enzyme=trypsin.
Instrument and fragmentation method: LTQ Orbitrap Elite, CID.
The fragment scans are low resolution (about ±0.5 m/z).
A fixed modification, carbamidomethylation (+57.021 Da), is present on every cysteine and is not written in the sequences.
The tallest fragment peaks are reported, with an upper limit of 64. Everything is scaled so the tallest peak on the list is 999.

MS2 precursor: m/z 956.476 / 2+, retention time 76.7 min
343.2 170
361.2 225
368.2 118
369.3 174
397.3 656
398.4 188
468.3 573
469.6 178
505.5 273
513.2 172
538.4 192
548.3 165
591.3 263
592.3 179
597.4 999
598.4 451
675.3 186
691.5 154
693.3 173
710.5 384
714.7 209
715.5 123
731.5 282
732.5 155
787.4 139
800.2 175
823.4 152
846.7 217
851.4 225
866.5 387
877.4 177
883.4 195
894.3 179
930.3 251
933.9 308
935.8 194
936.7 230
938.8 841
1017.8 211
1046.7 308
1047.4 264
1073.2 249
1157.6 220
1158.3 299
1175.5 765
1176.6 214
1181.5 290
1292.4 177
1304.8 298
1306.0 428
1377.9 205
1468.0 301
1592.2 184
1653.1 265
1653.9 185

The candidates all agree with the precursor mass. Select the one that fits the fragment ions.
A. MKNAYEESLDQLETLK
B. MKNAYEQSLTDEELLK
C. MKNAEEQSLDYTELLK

Choice A (MKNAYEESLDQLETLK).

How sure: near certain, 99%
Explained peaks:
ion	m/z
y3	361.2
b5-NH3	591.3
y6	731.5
y6 M+1	732.5
y7	846.7
b7	866.5
y9	1046.7
y10	1175.5
y10 M+1	1176.6
b10	1181.5
y11	1304.8
y12	1468.0
y14 or b14	1653.1